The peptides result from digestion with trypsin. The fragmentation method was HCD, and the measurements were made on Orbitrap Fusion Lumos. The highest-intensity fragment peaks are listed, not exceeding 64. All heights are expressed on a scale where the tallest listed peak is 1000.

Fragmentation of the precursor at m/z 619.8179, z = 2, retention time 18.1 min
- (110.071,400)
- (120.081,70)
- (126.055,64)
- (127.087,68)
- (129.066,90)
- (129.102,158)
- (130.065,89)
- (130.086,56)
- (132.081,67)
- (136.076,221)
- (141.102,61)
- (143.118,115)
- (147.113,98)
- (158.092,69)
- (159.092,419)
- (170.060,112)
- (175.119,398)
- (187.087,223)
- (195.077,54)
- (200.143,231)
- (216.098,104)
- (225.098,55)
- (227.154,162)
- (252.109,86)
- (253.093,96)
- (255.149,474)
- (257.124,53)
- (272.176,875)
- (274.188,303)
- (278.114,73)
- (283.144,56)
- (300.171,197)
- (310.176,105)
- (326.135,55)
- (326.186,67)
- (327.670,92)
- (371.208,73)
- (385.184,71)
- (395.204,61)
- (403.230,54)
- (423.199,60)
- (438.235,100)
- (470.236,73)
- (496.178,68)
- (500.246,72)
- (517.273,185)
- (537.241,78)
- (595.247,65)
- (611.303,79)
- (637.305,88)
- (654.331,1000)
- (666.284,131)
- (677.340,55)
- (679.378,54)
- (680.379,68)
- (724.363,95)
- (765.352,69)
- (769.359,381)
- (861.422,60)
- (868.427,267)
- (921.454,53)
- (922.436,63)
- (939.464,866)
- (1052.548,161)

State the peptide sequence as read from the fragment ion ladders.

The precursor at m/z 619.8179 with charge 2+ has a neutral mass of 1237.621 Da.

Stepping through the y ions from the C-terminus, beginning from water plus a proton (19.018):
y1 175.119: +156.101 = R
y2 274.188: +99.069 = V
y3 403.230: +129.042 = E
y4 517.273: +114.043 = N
y5 654.331: +137.058 = H
y6 769.359: +115.028 = D
y7 868.427: +99.068 = V
y8 939.464: +71.037 = A
y9 1052.548: +113.084 = L/I
From the last y ion to the intact peptide (MH+): 186.08 = W

Series: b; read from: N-terminus; start: a proton (1.007):
b2 300.171: +299.164 = maybe L/I + W; order not shown
b3 371.208: +71.037 = A

The peptide matched here is WIAVDHNEVR; its mass is calculated as 1237.620 Da. These steps cannot tell L from I.

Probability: 99%
Matched peaks:
m/z 110.07: immonium H
m/z 158.09: y1-NH3+
m/z 159.09: immonium W
m/z 175.12: y1+
m/z 225.10: int(DH-CO)
m/z 252.11: int(HN)
m/z 253.09: int(DH)
m/z 272.18: a2+
m/z 274.19: y2+
m/z 300.17: b2+
m/z 327.67: y5++
m/z 371.21: b3+
m/z 385.18: y6++
m/z 403.23: y3+
m/z 423.20: int(AVDH)
m/z 470.24: y8++
m/z 496.18: int(DHNE)
m/z 500.25: y4-NH3+
m/z 517.27: y4+
m/z 611.30: p-NH3++
m/z 637.31: y5-NH3+
m/z 654.33: y5+
m/z 769.36: y6+
m/z 868.43: y7+
m/z 921.45: y8-H2O+
m/z 922.44: y8-NH3+
m/z 939.46: y8+
m/z 1052.55: y9+